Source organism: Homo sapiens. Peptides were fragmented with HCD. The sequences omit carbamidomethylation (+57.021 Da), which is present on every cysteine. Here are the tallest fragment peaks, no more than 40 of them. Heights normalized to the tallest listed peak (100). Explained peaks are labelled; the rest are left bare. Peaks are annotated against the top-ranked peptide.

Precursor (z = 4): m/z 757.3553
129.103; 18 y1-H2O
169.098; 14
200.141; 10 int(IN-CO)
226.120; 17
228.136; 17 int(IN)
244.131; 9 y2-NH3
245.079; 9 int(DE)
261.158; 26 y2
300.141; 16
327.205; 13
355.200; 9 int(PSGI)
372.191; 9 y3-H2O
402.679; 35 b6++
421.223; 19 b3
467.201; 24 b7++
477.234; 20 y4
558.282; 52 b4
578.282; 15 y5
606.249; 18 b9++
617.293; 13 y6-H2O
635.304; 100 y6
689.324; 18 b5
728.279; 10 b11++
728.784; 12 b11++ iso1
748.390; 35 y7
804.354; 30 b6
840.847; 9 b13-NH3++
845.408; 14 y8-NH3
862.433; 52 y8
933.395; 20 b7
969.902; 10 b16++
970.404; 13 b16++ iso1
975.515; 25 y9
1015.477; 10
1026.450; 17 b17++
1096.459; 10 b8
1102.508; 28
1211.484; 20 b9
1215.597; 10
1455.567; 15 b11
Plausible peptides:
- RTYHMDEYDEDKNPSGIINLGTSENK (confidence 0.99)
Formula: C127H196N36O48S
Calculated monoisotopic mass: 3025.3723 Da
Precursor mass error: +6.5 ppm
Matched intensity: 87%
Bonds covered: 16 of 25
Protein match: 1-aminocyclopropane-1-carboxylate synthase-like protein 1 (ACCS, Q96QU6)
Protein's organism: Homo sapiens
Likely co-fragmented peptide: PAMISSDTSYLSSR/2 at m/z 757.86, with b2 169.10, b3 300.14, y9 1015.48, y10 1102.51, y11 1215.60